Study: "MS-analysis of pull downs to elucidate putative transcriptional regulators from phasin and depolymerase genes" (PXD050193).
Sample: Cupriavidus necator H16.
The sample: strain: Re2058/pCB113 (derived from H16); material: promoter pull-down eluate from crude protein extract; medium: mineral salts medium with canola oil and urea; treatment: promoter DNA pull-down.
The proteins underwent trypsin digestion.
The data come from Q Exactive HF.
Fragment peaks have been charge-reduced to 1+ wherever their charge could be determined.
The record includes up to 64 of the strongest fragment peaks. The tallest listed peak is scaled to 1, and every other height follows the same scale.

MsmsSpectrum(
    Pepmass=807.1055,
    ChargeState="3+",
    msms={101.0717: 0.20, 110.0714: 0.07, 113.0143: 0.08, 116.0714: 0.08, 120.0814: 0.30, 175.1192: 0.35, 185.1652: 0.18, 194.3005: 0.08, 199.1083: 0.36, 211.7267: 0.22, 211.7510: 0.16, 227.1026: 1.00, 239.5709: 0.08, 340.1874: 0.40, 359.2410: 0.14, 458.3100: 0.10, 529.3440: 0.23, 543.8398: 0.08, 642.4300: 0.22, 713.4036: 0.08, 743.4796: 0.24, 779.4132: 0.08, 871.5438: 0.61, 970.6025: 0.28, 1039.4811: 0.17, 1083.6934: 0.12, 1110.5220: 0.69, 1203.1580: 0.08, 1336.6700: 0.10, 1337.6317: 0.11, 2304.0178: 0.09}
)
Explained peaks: imm(Q) = 101.0717; imm(H) = 110.0714; y1 = 175.1192; a2 = 185.1652; PE-CO internal = 199.1083; PE internal = 227.1026; PEI internal = 340.1874; y3 = 359.2410; y4 = 458.3100; y5 = 529.3440; y6 = 642.4300; y7 = 743.4796; y8 = 871.5438; y9 = 970.6025; b10 = 1039.4811; y10 = 1083.6934; b11 = 1110.5220
Plausible peptides: {"VLGAHLM(ox)DDAAPEIVQTLAVALR": 0.99}
Modifications: oxidation on M7
Elemental formula: C106H179N29O33S
Calculated mass: 2418.2941 Da
Backbone bonds with an ion: 11 of 22
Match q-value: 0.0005
Measured neutral mass: 2418.295 Da
Residues the ladder does not order: V1-A10, P12-E13, A21-L22